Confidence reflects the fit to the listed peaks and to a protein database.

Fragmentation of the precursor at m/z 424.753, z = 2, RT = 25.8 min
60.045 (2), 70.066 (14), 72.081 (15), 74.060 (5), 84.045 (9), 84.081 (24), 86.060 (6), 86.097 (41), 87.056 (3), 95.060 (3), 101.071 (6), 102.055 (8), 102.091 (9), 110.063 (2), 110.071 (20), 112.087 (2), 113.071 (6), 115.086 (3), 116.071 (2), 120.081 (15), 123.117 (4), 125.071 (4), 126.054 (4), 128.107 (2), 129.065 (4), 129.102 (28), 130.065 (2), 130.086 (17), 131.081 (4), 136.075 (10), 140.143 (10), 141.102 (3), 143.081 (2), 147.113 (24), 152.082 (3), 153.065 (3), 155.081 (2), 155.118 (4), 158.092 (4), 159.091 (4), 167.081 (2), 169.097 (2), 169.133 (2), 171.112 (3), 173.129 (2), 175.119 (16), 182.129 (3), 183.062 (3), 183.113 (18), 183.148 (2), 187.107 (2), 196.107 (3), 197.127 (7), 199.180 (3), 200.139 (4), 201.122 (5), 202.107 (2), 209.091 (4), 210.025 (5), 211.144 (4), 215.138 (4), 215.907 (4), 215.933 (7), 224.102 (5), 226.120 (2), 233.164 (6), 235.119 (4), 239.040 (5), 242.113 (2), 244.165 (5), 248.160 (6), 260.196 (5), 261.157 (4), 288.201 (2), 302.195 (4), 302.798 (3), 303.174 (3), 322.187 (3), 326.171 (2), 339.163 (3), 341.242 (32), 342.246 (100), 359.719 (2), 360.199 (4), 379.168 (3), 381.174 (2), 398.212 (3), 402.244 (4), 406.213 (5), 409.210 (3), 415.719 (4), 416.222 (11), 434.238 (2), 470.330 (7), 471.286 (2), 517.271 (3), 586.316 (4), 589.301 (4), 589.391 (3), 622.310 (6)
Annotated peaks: nothing assigned
Candidate peptides: no confident match

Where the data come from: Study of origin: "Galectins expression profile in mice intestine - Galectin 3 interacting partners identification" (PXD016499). The sample analysed here came from Mus musculus. Conditions of this sample: strain: C57BL/6; material: jejunum enterocytes. Proteins were proteolysed with trypsin. Fragmented using HCD.